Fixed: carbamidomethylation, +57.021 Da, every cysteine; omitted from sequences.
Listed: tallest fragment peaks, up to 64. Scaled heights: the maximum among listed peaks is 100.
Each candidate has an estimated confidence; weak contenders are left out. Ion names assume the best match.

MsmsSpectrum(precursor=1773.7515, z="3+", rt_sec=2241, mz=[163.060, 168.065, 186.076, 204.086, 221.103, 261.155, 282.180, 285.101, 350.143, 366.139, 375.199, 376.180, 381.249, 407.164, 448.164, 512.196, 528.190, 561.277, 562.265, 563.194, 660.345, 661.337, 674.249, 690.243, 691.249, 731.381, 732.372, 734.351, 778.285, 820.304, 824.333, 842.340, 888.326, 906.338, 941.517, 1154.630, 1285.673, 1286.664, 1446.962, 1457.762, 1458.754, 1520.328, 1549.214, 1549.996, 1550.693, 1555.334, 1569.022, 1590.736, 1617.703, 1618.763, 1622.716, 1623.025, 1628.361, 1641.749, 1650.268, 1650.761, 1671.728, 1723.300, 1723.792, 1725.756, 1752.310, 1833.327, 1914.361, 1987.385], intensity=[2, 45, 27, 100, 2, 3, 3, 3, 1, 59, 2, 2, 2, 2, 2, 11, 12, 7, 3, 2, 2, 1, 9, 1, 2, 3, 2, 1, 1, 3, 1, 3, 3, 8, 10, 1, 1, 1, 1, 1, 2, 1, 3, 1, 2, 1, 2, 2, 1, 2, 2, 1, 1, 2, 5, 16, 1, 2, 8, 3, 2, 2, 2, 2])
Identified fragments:
- 168.065: HexNAc-2H2O oxonium
- 186.076: HexNAc-H2O oxonium
- 204.086: HexNAc oxonium
- 221.103: b2-CH4SO
- 261.155: y3
- 282.180: int. PIA
- 285.101: b2
- 366.139: HexHexNAc oxonium
- 375.199: y4
- 381.249: int. VPIA
- 448.164: b3
- 512.196: HexHexNAcFuc oxonium
- 528.190: Hex2HexNAc oxonium
- 561.277: y5
- 563.194: b4
- 660.345: y6
- 691.249: b5
- 731.381: y7
- 734.351: int. PPYYNV
- 778.285: b6
- 842.340: b7-CH4SO
- 888.326: b7-H2O
- 906.338: b7
- 941.517: y9
- 1154.630: y11
- 1285.673: y12
- 1457.762: y14
- 1458.754: y14 iso1
- 1650.268: Y1++
- 1650.761: Y1++ iso1
- 1723.300: Y1+Fuc++
- 1723.792: Y1+Fuc++ iso1
Likeliest peptide: M(+15.99)HYDQSQPPYYNVTAMNVPIAVWNGGK, glycosylated (about 2223 Da of glycan, composition uncertain)
Conf.: 0.90
Measured neutral mass: 5318.233 Da

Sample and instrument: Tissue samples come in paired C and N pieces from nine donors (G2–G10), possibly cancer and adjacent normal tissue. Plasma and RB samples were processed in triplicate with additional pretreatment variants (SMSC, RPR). The digest was prepared with trypsin. Note that fragmentation was by HCD.